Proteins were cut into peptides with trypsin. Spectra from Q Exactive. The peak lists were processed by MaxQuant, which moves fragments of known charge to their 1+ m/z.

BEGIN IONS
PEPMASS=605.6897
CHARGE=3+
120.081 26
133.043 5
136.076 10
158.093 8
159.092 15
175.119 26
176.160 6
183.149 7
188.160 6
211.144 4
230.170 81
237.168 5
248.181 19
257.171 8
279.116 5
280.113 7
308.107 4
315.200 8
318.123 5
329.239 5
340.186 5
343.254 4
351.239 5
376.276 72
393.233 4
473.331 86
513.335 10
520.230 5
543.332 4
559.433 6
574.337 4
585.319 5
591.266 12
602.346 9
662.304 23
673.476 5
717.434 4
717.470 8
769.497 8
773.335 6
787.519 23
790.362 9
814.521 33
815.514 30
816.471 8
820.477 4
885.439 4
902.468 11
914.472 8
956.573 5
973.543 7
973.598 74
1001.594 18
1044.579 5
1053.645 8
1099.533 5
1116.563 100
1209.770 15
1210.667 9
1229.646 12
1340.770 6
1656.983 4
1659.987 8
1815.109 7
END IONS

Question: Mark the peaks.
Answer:
y1 +K(tmt): 376.276
y2 +P: 473.331
y2^2+: 237.168
y5 +DLI: 814.521
b3 +(tmt)-TRD: 602.346
b5 +WN: 902.468
b7 +VD: 1116.563
b8 +L: 1229.646
b3-17: 585.319
b5-17: 885.439
b7-17: 1099.533
immonium W: 159.092
cleaved tag: 230.170

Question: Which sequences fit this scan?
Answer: (tmt)-TRDWNVDLIPK(tmt)
Conf.: 99%